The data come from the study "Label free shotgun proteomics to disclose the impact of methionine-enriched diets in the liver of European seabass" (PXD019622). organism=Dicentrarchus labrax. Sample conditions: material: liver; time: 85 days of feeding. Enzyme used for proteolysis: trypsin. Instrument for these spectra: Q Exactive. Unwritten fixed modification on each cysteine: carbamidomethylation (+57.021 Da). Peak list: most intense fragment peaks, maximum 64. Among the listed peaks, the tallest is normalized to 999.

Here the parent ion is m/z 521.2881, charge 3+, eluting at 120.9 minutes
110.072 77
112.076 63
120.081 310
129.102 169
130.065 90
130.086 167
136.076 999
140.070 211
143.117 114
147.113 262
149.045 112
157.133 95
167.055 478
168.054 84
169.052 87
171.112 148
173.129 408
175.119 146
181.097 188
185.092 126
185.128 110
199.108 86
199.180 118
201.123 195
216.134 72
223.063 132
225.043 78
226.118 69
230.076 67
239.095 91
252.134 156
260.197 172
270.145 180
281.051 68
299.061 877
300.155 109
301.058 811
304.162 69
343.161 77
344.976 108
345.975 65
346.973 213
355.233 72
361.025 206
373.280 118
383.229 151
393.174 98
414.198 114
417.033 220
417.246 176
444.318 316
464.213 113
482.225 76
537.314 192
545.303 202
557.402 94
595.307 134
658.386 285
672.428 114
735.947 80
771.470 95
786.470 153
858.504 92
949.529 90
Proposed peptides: {"ETPTALYNDIALLK": "99%"}
PTMs: none
Formula: C71H116N16O23
Explained intensity: 32%
Bonds covered: 8 of 13
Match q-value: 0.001
Neutral mass: 1560.842 Da
Residues whose order the peaks leave open: E1-L6
Peak assignments:
110.072 77 none
112.076 63 none
120.081 310 none
129.102 169 y1-H2O
130.065 90 none
130.086 167 y1-NH3
136.076 999 immonium Y
140.070 211 none
143.117 114 none
147.113 262 y1
149.045 112 none
157.133 95 none
167.055 478 none
168.054 84 none
169.052 87 none
171.112 148 none
173.129 408 none
175.119 146 none
181.097 188 none
185.092 126 none
185.128 110 none
199.108 86 none
199.180 118 none
201.123 195 none
216.134 72 none
223.063 132 none
225.043 78 none
226.118 69 none
230.076 67 none
239.095 91 none
252.134 156 internal-PTA-H2O
260.197 172 y2
270.145 180 internal-PTA
281.051 68 none
299.061 877 none
300.155 109 a3
301.058 811 none
304.162 69 none
343.161 77 internal-NDI
344.976 108 none
345.975 65 none
346.973 213 none
355.233 72 none
361.025 206 none
373.280 118 y3
383.229 151 internal-PTAL
393.174 98 none
414.198 114 internal-NDIA
417.033 220 none
417.246 176 none
444.318 316 y4
464.213 113 none
482.225 76 b5-H2O
537.314 192 none
545.303 202 none
557.402 94 y5
595.307 134 b6-H2O
658.386 285 none
672.428 114 y6
735.947 80 none
771.470 95 none
786.470 153 y7
858.504 92 none
949.529 90 y8